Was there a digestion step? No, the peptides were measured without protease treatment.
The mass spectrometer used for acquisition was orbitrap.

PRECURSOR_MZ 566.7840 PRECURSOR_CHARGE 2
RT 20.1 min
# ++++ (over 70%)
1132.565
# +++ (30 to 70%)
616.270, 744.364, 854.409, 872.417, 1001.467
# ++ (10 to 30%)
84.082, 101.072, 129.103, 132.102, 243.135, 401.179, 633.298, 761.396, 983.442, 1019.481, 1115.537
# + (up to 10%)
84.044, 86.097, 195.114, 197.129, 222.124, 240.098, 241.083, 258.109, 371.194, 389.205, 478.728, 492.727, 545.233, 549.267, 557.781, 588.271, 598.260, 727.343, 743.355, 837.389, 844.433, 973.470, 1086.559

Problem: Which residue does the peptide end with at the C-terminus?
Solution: L/I (leucine or isoleucine).

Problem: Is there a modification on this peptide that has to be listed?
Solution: Nope.

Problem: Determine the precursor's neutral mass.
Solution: 1131.553 Da, the result of (m/z minus 1.00728) times 2.

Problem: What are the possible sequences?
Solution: REDGSAKQEL (firm, 99%)

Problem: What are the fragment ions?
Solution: 132.10 [y1+], 389.21 [y3+], 401.18 [b3+], 545.23 [b5+], 616.27 [b6+], 744.36 [b7+], 872.42 [b8+], 1001.47 [b9+], 243.14 [y2-H2O+], 371.19 [y3-H2O+], 598.26 [b6-H2O+], 727.34 [b7-NH3+], 854.41 [b8-H2O+], 492.73 [b9-NH3++], 588.27 [a6+], 844.43 [a8+], 973.47 [a9+], 557.78 [p-H2O++], 1132.57 [p+], 240.10 [int. QE-H2O], 258.11 [int. QE], 84.04 [imm(E-H2O)], 84.08 [imm(K-NH3)], 86.10 [imm(L/I)], 101.07 [imm(Q)]

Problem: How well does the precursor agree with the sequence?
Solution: Referenced to the computed m/z of 566.7833, the error is +1.3 ppm.